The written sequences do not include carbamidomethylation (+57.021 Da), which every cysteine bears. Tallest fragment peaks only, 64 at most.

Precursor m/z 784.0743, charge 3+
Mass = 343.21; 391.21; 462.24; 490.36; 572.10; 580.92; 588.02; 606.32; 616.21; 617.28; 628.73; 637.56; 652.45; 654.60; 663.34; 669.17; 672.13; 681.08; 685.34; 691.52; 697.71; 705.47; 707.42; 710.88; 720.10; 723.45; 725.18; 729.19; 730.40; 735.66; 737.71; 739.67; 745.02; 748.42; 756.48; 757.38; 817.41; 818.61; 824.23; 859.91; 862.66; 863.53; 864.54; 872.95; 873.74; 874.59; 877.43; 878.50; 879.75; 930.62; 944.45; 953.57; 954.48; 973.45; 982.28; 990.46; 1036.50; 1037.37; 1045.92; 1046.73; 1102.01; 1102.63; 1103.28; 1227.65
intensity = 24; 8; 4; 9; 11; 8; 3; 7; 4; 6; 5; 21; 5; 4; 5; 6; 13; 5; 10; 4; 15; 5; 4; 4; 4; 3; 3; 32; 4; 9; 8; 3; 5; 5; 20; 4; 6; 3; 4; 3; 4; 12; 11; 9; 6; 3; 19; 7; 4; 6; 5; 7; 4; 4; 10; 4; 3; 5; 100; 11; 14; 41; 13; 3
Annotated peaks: y5 at 606.32 | y6 at 705.47 | y8 at 877.43 | y9 at 990.46 | b7 at 863.53 | b10 2+ at 580.92 | b11 2+ at 637.56 | b12 2+ at 681.08 | b13 2+ at 737.71 | b16 2+ at 872.95 | b19 2+ at 1045.92 | b19 3+ at 697.71 | b20 2+ at 1102.01 | b10-H2O 2+ at 572.10 | b12-H2O 2+ at 672.13 | y8 13C at 878.50
Call: TYQRTNVPTVLSLGDVCGKLE [very likely]
Modifications: only the fixed ones | Chemical formula: C101H168N28O34S | Mass error: +0.5 ppm | Intensity explained: 42% | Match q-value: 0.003 | Neutral mass: 2349.201 Da | Stretches of unproven order: T1-V7, P8-V10, G14-D15, C17-K19

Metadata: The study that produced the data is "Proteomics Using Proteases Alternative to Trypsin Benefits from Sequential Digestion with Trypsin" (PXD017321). The sample analysed here came from Schizosaccharomyces pombe OY26. Experimental condition: strain: oy26; material: whole cell lysate; extract: in-gel digest with GluC. Enzyme: Glu-C. Mass spectrometer LTQ Orbitrap Elite, fragmentation CID. Fragment tolerance: 0.5 m/z.